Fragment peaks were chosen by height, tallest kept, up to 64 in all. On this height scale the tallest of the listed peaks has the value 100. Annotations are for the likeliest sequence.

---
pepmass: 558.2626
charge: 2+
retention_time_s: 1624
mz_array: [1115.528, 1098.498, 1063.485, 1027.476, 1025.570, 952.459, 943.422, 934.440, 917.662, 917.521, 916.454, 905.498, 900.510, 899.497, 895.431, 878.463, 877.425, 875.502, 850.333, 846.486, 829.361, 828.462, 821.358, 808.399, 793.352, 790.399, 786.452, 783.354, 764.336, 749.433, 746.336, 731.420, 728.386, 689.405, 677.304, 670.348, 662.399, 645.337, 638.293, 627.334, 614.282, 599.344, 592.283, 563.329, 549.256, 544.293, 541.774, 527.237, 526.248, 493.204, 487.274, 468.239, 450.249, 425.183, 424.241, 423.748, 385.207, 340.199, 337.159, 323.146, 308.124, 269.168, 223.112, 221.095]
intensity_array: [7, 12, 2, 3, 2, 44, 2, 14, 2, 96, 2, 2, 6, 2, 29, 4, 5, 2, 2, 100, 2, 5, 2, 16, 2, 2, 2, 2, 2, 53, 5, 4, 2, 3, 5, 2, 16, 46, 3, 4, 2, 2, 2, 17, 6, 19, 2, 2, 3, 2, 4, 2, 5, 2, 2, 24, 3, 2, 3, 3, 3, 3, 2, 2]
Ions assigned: 340.199 is y3, 487.274 is y4, 544.293 is y5, 645.337 is y6, 808.399 is y7, 895.431 is y8, 952.459 is y9, 221.095 is b2, 308.124 is b3, 627.334 is y6-H2O, 790.399 is y7-H2O, 877.425 is y8-H2O, 934.440 is y9-H2O, 829.361 is b8-H2O, 549.256 is p-H2O²⁺
Suggested sequence: YGSYTGFAHL - 0.99
Mods: none
Mass error: +2.0 ppm
Bond coverage: 7 of 9
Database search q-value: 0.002
Specificity: one end was not made by the enzyme
Residues whose order the peaks leave open: A8-L10

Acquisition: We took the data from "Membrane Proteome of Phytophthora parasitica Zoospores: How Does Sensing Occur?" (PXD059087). The sample under study is from Phytophthora nicotianae. Experimental condition: material: zoospore flagella membrane fraction; time: zoospore stage; medium: V8 liquid medium, then 2% water agar for 7 days, zoospores released in water; extract: membrane-enriched (Mem-PER), SDS-PAGE gel band in-gel tryptic digest. The proteins had been digested by trypsin. Instrument: timsTOF Pro.